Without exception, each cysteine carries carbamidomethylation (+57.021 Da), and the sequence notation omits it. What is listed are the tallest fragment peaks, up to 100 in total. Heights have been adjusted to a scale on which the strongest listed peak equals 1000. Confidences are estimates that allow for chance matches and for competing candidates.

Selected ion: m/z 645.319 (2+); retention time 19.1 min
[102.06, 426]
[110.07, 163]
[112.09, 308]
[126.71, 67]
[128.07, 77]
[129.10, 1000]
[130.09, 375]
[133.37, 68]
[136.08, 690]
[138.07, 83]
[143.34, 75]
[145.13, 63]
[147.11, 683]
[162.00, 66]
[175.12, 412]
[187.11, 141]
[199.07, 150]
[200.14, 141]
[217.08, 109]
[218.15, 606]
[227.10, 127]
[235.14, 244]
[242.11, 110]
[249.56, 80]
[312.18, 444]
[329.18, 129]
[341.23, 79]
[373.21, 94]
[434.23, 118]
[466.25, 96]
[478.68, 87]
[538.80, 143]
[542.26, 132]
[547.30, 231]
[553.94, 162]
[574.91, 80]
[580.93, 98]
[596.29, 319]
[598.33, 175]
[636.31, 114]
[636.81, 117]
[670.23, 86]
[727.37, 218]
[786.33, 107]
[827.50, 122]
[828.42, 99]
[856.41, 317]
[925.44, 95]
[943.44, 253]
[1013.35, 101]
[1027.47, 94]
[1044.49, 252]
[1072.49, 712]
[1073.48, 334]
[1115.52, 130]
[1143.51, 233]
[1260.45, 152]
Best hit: RLAQEEESEAK, 99%
Modifications: none
Molecular formula: C52H88N16O22
Monoisotopic mass: 1288.6259 Da
Share of listed intensity explained: 54%
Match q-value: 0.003
Protein match: Pescadillo homolog (PES1, O00541)
Position in protein: 523-533
Taxon: Homo sapiens
Termini: one end was not made by the enzyme
Marked peaks: {"129.10": "y1-H2O", "1072.49": "b9", "147.11": "y1", "218.15": "y2", "102.06": "immonium E", "130.09": "y1-NH3", "856.41": "b7", "112.09": "immonium R-NH3", "943.44": "b8", "1044.49": "a9", "1143.51": "b10", "727.37": "b6", "598.33": "b5", "200.14": "y2-H2O", "1115.52": "y10-H2O", "329.18": "y3-H2O", "434.23": "y4", "636.81": "precursor-NH3++", "636.31": "precursor-H2O++", "828.42": "a7", "925.44": "b8-H2O", "341.23": "b3"}

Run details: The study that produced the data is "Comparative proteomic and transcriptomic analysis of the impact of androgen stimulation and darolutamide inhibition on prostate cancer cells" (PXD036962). This one is from Homo sapiens. Proteins were cut into peptides with trypsin. Recorded with HCD fragmentation (instrument: Q Exactive Plus).